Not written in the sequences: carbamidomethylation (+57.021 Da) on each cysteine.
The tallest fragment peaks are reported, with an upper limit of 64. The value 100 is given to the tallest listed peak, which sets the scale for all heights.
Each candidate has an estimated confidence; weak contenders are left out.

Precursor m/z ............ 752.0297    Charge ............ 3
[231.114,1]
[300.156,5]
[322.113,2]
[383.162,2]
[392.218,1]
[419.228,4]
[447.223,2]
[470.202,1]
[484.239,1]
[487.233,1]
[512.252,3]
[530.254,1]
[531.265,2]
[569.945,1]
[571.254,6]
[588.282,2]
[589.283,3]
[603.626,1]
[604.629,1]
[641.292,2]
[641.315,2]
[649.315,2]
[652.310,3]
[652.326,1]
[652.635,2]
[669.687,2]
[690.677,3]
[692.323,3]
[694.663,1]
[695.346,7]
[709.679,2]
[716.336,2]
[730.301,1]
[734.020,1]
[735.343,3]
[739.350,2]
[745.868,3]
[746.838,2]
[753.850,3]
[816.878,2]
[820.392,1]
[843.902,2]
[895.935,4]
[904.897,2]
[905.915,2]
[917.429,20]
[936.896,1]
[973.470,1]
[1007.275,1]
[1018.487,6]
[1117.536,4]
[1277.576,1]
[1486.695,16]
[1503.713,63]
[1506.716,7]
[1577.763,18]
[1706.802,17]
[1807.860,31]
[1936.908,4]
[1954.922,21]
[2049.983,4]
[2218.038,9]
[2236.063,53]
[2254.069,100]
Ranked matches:
* EGLFTESTPYRPHSPYSASK | near certain
Error: -1.3 ppm; Explained intensity: 48%; Backbone bonds with an ion: 10 of 19; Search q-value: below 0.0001; Source protein: dTDP-glucose 4,6-dehydratase (Amuc_0209, B2UMA4); Position in protein: 142-161
Explained peaks:
| m/z | ion |
|---|---|
| 300.16 | b3 |
| 392.22 | y4 |
| 419.23 | a4 |
| 447.22 | b4 |
| 487.23 | y9^2 |
| 530.25 | b5-H2O |
| 641.32 | b11^2 |
| 652.31 | y17^3 |
| 652.33 | y6 |
| 695.35 | y12^2 |
| 739.35 | y7 |
| 745.87 | y13^2 |
| 973.47 | y9 |
| 1577.76 | y14 |
| 1706.80 | y15 |
| 1807.86 | y16 |
| 1936.91 | y17-H2O |
| 1954.92 | y17 |
| 2049.98 | y18-H2O |
| 2254.07 | precursor |
Probably co-isolated: QVCVTPGAPGFEDK, charge 2, m/z 752.86; its peaks: b5 588.28, y6 692.32, y9 917.43, y12 1277.58

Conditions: The sample was obtained from Akkermansia muciniphila ATCC BAA-835. Sample details: strain: ATCC BAA-835; treatment: monoculture; medium: BHI base medium; material: cell pellet; time: 24 h. enzyme=trypsin. Source instrument: timsTOF Pro.